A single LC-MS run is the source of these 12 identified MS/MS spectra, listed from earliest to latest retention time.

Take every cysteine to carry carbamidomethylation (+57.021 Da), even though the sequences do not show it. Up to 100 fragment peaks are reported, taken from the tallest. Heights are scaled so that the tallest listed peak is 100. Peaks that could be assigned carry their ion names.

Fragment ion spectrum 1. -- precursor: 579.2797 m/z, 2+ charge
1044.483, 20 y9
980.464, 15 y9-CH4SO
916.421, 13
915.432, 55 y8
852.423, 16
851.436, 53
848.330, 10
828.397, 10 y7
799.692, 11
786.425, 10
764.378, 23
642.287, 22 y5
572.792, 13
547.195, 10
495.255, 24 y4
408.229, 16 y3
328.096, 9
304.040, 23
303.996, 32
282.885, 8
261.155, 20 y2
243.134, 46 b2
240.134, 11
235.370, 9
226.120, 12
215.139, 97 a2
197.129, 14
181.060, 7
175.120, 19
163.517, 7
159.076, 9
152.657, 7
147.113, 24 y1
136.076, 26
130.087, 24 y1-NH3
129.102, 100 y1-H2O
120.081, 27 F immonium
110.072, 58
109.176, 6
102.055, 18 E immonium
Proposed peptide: IESSVM[+15.9949]SFNK (confidence 0.99)

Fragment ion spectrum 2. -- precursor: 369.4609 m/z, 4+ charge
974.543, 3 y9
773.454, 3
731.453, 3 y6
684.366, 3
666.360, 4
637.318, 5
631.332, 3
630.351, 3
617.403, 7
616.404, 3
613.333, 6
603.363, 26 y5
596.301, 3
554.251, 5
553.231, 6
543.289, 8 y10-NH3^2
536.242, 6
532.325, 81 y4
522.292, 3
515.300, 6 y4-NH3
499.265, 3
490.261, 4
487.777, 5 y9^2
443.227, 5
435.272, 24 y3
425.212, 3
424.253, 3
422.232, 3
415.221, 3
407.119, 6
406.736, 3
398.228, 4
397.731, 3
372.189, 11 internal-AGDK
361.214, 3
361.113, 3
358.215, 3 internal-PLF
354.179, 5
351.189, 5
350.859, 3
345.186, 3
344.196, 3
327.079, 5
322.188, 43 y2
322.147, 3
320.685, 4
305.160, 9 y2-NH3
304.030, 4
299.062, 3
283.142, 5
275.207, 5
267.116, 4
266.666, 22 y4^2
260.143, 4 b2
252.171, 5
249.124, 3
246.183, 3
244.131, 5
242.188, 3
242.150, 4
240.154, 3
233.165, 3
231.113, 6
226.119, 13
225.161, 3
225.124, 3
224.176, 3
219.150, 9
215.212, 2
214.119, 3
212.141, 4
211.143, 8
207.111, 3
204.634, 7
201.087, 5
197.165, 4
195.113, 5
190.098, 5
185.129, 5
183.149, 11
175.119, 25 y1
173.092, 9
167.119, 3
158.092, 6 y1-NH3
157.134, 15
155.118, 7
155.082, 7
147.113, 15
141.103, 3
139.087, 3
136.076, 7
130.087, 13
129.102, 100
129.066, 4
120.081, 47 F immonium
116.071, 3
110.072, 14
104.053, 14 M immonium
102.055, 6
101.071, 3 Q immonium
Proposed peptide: MKLQAGDKAPLFR (confidence 0.99)

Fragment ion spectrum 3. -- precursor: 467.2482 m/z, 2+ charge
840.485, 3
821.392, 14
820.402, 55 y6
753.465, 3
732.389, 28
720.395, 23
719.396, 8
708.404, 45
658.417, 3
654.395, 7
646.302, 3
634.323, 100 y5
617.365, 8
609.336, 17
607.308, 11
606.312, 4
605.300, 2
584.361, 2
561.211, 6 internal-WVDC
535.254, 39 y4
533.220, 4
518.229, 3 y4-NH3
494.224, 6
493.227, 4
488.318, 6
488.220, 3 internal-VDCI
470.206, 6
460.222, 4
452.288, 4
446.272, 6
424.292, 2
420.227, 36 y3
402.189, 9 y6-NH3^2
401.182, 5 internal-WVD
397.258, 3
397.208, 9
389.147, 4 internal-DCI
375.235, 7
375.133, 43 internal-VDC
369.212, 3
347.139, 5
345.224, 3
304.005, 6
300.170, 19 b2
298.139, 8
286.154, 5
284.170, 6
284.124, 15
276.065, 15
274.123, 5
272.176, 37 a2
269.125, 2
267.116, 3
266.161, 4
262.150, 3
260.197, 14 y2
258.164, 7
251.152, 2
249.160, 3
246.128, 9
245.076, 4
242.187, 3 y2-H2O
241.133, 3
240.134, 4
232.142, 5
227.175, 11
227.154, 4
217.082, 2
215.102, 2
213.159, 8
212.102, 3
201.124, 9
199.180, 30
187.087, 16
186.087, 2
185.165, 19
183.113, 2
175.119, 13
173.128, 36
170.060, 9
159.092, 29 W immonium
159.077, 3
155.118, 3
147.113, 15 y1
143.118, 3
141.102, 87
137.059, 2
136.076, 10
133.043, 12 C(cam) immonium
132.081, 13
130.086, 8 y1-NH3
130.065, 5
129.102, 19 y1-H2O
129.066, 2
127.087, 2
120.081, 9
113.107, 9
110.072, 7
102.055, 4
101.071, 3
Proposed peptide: IWVDCIK (confidence 0.99)
Probable second peptide in the scan: LIVYTGIR, charge 2, m/z 467.79; its peaks: 175.119 y1; 227.175 b2; 345.224 y3; 446.272 y4; 609.336 y5; 708.404 y6

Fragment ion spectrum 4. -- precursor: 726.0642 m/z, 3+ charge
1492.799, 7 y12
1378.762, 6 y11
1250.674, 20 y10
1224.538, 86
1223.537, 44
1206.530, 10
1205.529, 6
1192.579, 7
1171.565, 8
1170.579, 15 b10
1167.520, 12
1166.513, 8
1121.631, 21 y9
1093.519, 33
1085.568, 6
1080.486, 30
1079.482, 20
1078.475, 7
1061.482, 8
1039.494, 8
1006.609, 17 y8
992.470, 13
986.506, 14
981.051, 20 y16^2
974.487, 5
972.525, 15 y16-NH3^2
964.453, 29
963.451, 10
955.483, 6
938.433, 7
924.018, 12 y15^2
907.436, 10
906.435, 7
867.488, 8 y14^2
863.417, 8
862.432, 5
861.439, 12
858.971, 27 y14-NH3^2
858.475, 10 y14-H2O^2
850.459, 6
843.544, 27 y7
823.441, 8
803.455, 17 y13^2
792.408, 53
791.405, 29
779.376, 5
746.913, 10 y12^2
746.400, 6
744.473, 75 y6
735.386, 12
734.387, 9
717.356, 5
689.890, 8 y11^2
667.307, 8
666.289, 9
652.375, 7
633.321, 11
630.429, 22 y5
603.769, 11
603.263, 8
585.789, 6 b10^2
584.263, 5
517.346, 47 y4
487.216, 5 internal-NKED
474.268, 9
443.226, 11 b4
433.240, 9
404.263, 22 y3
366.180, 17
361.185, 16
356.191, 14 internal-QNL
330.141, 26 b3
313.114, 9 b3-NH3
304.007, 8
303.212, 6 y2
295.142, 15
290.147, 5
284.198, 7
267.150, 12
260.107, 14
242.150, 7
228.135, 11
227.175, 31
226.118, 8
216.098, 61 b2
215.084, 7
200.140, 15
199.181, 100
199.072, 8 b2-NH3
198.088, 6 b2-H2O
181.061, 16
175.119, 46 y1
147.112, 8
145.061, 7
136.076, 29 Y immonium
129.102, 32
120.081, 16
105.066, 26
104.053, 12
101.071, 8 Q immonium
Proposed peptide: SQNLQLNKEDYVNIITKR (confidence 0.99)

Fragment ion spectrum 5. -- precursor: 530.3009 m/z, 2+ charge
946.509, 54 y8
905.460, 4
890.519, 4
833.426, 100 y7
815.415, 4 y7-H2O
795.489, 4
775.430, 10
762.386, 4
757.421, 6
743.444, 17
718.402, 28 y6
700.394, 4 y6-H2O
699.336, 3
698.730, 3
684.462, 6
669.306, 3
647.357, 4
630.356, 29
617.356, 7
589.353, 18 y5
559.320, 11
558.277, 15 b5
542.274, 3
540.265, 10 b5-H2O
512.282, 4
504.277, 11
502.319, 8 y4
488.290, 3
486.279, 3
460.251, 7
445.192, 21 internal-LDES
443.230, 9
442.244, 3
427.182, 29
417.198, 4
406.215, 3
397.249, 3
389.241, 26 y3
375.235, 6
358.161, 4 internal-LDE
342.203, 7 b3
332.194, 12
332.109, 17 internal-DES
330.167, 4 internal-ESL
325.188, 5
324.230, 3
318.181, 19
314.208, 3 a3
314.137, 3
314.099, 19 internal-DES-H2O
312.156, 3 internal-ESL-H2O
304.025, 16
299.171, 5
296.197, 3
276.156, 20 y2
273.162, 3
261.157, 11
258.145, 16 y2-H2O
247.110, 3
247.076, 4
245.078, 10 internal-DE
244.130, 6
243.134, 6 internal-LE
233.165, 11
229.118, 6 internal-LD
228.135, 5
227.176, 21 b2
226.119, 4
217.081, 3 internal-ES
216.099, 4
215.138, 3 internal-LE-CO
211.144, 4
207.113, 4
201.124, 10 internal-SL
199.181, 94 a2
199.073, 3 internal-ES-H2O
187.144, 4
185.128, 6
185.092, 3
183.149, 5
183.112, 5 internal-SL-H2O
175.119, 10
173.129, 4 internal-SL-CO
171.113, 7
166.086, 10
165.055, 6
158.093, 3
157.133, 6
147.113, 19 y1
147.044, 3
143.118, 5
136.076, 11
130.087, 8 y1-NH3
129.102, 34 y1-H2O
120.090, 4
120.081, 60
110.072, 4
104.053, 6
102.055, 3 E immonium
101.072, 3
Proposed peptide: ILDESLLEK (confidence 0.99)
Probable second peptide in the scan: LGFLAVQANK, charge 2, m/z 530.81; its peaks: 171.113 b2; 261.157 y2; 318.181 b3; 332.194 y3; 460.251 y4; 559.320 y5; 630.356 y6; 743.444 y7

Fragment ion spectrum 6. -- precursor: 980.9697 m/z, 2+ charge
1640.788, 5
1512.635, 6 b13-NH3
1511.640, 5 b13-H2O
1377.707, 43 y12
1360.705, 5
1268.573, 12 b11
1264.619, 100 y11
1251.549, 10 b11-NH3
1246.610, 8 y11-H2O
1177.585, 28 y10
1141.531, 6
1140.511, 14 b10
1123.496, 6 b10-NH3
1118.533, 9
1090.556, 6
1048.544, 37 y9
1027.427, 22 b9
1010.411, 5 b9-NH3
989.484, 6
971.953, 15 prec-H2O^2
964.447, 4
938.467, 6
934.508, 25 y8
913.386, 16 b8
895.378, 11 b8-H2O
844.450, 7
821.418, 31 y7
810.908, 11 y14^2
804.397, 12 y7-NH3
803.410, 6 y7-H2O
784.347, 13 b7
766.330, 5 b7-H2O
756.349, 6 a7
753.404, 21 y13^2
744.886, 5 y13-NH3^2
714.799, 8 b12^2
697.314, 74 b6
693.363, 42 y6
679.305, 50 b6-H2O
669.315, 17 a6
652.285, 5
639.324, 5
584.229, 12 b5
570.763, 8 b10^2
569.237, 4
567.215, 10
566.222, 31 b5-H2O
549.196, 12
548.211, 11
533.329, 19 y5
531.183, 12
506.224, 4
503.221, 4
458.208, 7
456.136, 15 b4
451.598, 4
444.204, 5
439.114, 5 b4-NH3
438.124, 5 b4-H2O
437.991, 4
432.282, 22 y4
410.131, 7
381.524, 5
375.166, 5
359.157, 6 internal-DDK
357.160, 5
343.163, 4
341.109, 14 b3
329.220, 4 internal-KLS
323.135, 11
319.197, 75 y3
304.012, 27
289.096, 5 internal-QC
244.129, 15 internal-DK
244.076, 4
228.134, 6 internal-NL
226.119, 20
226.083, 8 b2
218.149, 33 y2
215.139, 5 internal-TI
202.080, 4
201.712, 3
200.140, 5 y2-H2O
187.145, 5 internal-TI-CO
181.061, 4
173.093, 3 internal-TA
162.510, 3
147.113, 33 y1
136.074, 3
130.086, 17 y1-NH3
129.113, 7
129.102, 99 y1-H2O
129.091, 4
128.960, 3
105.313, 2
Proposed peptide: [-17.0265]-QNDDKLSENLQCTITAK (confidence 0.99)

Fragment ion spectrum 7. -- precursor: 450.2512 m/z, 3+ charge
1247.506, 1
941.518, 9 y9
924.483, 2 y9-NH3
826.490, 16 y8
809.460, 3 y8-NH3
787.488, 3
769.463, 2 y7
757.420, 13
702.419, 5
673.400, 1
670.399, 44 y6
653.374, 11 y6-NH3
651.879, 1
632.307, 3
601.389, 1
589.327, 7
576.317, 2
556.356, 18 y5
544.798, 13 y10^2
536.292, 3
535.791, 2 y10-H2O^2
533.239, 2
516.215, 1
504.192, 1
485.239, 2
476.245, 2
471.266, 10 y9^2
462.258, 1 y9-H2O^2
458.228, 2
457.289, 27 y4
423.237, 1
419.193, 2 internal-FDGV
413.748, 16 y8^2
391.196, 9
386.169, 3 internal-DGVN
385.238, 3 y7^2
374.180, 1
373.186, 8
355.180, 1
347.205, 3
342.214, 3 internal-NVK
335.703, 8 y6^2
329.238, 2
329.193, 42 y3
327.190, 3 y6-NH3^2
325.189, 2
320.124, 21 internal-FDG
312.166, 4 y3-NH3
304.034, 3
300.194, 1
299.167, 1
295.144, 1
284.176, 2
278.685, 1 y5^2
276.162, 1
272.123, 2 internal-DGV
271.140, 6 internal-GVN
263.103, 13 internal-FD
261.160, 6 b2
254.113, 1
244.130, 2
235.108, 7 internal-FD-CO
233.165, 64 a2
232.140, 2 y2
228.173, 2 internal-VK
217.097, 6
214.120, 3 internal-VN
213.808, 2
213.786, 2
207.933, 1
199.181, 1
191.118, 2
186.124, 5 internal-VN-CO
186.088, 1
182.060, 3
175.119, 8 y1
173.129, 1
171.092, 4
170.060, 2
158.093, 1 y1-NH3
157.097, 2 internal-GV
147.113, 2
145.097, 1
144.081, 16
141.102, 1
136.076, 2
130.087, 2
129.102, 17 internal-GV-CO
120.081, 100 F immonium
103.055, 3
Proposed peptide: FIFDGVNVKPGR (confidence 0.99)

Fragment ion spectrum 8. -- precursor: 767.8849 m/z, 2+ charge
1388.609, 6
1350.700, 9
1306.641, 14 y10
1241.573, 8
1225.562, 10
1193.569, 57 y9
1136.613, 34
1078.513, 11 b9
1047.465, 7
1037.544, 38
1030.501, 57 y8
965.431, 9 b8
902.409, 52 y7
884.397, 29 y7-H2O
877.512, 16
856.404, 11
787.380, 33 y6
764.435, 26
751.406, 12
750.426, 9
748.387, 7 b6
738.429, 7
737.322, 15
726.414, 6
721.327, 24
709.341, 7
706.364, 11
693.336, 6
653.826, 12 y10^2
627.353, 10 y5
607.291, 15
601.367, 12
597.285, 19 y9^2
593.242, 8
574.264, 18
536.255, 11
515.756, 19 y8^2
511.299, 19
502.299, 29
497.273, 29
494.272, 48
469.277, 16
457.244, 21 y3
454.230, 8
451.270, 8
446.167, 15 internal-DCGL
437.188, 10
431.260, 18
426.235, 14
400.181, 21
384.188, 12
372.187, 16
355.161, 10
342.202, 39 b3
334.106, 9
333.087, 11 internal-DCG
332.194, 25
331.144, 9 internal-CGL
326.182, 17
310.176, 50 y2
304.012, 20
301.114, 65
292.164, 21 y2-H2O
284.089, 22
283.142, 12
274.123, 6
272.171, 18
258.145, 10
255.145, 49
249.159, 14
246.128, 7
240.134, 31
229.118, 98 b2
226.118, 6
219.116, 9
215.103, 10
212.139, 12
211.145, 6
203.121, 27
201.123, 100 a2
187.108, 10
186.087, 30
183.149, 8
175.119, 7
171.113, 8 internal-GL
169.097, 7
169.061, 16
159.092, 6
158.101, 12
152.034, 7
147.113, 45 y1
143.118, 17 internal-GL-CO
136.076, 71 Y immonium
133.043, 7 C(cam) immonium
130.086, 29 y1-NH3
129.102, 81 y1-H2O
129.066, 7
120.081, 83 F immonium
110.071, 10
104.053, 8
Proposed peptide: DLLYKDCGLFYK (confidence 0.99)
Probable second peptide in the scan: GQDVVCIYVAVGQK, charge 2, m/z 768.40; its peaks: 186.087 b2; 301.114 b3; 332.194 y3; 400.181 b4; 431.260 y4; 502.299 y5; 601.367 y6; 764.435 y7; 877.512 y8; 1037.544 y9; 1136.613 y10; 1350.700 y12

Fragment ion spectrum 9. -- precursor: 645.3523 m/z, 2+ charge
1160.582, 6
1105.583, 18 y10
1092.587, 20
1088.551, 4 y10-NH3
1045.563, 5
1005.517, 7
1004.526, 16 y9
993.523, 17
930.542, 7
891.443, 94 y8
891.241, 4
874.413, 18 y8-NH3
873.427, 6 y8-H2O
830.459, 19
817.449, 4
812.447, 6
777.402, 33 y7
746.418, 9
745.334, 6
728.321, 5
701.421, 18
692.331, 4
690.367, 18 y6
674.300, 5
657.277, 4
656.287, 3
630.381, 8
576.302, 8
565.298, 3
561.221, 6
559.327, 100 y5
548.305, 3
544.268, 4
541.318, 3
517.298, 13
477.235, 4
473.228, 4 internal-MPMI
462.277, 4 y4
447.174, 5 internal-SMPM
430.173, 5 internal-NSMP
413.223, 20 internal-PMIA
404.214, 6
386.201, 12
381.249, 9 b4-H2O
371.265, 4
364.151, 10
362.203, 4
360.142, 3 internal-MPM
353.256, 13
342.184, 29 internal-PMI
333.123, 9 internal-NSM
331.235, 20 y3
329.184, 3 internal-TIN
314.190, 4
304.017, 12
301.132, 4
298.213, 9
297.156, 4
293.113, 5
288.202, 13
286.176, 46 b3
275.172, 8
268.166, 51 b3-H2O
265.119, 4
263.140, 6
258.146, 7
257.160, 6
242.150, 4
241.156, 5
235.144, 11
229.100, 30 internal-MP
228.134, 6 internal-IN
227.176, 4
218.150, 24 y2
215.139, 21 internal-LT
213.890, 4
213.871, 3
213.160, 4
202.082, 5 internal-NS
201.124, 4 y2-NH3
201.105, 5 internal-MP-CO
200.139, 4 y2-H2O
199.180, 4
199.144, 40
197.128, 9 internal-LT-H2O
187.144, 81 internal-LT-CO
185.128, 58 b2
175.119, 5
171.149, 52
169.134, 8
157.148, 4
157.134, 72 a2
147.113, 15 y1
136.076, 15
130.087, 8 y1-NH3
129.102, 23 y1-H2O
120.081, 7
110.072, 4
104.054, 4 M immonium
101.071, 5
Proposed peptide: ALTINSMPMIAK (confidence 0.99)
Probable second peptide in the scan: VVVYEALLEQK, charge 2, m/z 645.87; its peaks: 199.144 b2; 275.172 y2; 298.213 b3; 404.214 y3; 517.298 y4; 630.381 y5; 701.421 y6; 830.459 y7; 993.523 y8; 1092.587 y9

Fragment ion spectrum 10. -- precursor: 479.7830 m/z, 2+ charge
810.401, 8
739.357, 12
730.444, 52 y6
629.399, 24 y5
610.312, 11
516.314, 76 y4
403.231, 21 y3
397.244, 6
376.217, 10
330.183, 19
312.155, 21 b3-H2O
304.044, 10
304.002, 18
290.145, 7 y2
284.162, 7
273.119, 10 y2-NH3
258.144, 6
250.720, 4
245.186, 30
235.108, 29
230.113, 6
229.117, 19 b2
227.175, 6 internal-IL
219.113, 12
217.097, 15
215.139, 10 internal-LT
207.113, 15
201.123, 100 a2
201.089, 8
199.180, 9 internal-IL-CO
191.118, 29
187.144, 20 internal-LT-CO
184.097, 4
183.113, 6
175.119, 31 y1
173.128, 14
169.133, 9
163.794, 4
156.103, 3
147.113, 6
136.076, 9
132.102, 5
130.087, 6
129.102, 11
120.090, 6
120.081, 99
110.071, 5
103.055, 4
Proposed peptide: DLTILIDR (confidence 0.99)

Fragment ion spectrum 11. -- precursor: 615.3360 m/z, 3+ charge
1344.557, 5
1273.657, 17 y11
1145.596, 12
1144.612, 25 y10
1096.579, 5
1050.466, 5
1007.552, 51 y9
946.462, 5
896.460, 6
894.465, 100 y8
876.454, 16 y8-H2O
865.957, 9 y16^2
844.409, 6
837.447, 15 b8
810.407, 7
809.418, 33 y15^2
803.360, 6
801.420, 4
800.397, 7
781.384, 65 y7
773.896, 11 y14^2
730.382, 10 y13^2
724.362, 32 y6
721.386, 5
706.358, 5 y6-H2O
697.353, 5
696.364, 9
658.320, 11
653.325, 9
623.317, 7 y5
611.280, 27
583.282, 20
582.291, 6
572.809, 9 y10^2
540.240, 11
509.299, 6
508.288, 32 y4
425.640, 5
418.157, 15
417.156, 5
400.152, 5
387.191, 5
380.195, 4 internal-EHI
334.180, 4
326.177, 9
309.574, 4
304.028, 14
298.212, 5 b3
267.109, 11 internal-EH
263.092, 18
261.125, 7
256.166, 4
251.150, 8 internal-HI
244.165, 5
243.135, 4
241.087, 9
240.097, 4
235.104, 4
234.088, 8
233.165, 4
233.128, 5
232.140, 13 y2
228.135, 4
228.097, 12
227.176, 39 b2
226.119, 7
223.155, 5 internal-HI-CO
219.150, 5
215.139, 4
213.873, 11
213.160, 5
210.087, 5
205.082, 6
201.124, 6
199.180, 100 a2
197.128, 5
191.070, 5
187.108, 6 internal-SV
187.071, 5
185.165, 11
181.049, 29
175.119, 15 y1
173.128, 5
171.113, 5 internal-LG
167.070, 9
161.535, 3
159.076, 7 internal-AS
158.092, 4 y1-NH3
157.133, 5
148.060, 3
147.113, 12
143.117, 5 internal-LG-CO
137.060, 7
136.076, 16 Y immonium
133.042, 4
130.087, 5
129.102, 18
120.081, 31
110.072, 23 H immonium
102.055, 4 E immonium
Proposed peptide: LLASSVEHILGTDYLGR (confidence 0.99)

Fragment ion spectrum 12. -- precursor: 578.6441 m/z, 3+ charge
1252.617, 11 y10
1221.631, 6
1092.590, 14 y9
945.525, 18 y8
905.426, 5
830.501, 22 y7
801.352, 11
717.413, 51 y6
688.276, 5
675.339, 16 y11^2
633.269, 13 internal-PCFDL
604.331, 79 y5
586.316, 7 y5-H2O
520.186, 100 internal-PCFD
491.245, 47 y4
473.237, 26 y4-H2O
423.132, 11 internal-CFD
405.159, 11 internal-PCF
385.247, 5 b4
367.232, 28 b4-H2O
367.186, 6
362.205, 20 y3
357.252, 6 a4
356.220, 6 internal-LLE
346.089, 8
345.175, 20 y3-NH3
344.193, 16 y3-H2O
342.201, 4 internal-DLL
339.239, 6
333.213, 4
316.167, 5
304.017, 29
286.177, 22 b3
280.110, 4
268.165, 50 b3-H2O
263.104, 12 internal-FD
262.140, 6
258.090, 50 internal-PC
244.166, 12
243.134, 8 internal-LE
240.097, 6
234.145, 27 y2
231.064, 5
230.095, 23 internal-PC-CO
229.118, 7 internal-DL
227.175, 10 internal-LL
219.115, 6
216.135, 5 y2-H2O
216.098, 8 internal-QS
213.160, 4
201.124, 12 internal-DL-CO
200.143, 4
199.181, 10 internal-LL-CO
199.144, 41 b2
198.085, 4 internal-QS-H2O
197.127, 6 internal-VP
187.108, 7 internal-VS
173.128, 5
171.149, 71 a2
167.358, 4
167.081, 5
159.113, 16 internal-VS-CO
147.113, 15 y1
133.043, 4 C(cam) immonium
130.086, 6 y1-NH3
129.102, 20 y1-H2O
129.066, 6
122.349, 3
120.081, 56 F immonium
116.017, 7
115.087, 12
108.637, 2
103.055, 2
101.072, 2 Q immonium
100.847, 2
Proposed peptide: VVSVPCFDLLLEQSK (confidence 0.99)

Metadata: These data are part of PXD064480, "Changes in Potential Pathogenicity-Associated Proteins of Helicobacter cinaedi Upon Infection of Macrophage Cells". The sample under study is from Helicobacter cinaedi CCUG 18818 = ATCC BAA-847. Digestion enzyme: trypsin. Analysis was carried out on Q Exactive HF.